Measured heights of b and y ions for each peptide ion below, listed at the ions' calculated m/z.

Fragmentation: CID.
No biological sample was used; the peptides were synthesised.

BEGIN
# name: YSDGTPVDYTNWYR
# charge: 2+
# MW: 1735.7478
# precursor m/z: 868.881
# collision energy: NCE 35
Mass  intensity %  annotation
338.182  2  y2
366.130  1  b3
524.262  12  y3
638.305  4  y4
657.809  1  y10^2
686.320  2  y11^2
720.320  4  b7
739.352  7  y5
743.833  4  y12^2
787.350  4  y13^2
835.347  4  b8
902.416  9  y6
998.410  2  b9
1017.442  15  y7
1099.458  2  b10
1116.511  3  y8
1213.564  100  y9
1314.611  3  y10
1371.633  3  y11
1399.580  2  b12
1562.643  2  b13
END

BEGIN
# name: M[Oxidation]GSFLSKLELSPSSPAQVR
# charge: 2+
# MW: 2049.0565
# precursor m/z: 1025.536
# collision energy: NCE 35
Mass  intensity %  annotation
552.249  4  b5
570.336  13  y5
639.281  4  b6
653.839  2  b12^2
657.368  4  y6
706.399  6  y13^2
740.871  4  b14^2
744.400  4  y7
749.915  4  y14^2
767.376  8  b7
789.398  2  b15^2
806.457  4  y15^2
824.916  4  b16^2
841.453  100  y8
879.991  13  y16^2
880.460  17  b8
888.945  4  b17^2
923.507  6  y17^2
928.485  70  y9
938.480  4  b18^2
952.018  13  y18^2
1009.502  21  b9
1041.569  38  y10
1122.586  25  b10
1170.611  47  y11
1209.618  28  b11
1283.695  42  y12
1393.703  2  b13
1411.790  11  y13
1480.735  6  b14
1498.822  23  y14
1611.906  4  y15
1875.952  6  b18
END

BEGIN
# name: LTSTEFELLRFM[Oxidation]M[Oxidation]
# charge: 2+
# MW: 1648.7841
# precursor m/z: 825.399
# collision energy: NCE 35
Mass  intensity %  annotation
313.089  12  y2
403.219  3  b4
460.157  45  y3
532.261  6  b5
595.824  3  b10^2
616.258  93  y4
669.359  7  b11^2
674.817  2  y10^2
679.330  8  b6
718.333  13  y11^2
729.342  38  y5
742.876  23  b12^2
768.857  17  y12^2
808.372  28  b7
842.426  18  y6
921.456  15  b8
971.469  21  y7
1034.540  32  b9
1118.537  27  y8
1190.642  100  b10
1247.580  5  y9
1337.710  35  b11
1348.628  3  y10
1435.660  2  y11
1484.745  10  b12
END